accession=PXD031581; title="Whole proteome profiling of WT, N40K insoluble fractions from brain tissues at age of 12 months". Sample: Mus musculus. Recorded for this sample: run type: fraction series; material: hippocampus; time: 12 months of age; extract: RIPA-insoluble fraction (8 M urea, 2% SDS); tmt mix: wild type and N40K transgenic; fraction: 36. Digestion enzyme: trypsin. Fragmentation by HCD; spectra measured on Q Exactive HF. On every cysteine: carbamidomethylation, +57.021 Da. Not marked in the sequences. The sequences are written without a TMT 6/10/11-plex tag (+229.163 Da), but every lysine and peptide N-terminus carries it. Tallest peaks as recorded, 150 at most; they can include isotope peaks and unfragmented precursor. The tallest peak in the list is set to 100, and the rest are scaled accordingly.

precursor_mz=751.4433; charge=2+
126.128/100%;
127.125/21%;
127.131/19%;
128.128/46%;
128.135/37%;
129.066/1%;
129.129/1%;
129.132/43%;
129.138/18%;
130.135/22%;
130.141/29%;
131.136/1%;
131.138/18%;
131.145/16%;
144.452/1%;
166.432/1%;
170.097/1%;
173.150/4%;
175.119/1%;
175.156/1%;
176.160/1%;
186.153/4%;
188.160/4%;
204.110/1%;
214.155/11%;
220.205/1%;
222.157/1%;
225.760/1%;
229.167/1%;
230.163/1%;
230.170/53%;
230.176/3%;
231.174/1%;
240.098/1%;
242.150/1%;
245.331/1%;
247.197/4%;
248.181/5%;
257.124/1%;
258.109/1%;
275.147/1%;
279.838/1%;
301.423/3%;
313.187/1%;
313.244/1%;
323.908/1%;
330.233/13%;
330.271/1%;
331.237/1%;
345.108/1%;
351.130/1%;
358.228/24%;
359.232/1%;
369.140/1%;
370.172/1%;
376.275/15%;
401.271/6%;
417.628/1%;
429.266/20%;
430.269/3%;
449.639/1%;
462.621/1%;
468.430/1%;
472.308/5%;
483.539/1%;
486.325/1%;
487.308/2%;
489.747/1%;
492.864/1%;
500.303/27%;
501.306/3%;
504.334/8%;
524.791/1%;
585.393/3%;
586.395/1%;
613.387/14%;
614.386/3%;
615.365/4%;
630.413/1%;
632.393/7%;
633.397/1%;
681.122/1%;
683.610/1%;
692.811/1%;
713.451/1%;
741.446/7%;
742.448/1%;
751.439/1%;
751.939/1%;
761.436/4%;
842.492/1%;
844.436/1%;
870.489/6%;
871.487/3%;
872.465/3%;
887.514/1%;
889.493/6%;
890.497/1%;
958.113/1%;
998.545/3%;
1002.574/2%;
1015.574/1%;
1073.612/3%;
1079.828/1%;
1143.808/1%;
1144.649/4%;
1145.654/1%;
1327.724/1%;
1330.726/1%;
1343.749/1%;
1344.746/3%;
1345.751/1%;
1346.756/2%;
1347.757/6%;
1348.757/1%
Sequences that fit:
1. QAAIQEQQK (99%)
Molecular formula: C59[13C]8H114N16[15N]2O20
Calculated monoisotopic mass: 1500.8666 Da
Error: +3.6 ppm
Matched intensity: 90%
Backbone bonds with an ion: 8 of 8
Protein: 5-azacytidine induced gene 1 (Cep131, B1AXI9)
Location: 331-339
Protein's organism: Mus musculus
Precursor neutral mass: 1500.872 Da
Order not shown by the fragments: none
Fragment matches:
ion	m/z
y1	376.275
y2	504.334
y3	632.393
y4	761.436
y5	889.493
y6	1002.574
y7	1073.612
y8	1144.649
b1	358.228
b2	429.266
b3	500.303
b4	613.387
b5	741.446
b6	870.489
b7	998.545
y2-H2O	486.325
y2-NH3	487.308
y3-H2O	614.386
y3-NH3	615.365
y5-NH3	872.465
a1	330.233
a2	401.271
a3	472.308
a4	585.393
a5	713.451
a6	842.492
p++	751.439
internal IQ-CO	214.155
internal QE-H2O	240.098
internal IQ	242.150
internal QQ	257.124
internal QE	258.109
internal AIQ	313.187
whole tag	230.170
reporter	126.128
reporter	127.125
reporter	127.131
reporter	128.128
reporter	128.135
reporter	129.129
reporter	129.132
reporter	129.138
reporter	130.135
reporter	130.141
reporter	131.136
reporter	131.138
reporter	131.145
whole tag isotope	231.174
a1 isotope	331.237
b1 isotope	359.232
b2 isotope	430.269
b3 isotope	501.306
a4 isotope	586.395
y3 isotope	633.397
b5 isotope	742.448
p++ isotope	751.939
b6 isotope	871.487
y5 isotope	890.497
y8 isotope	1145.654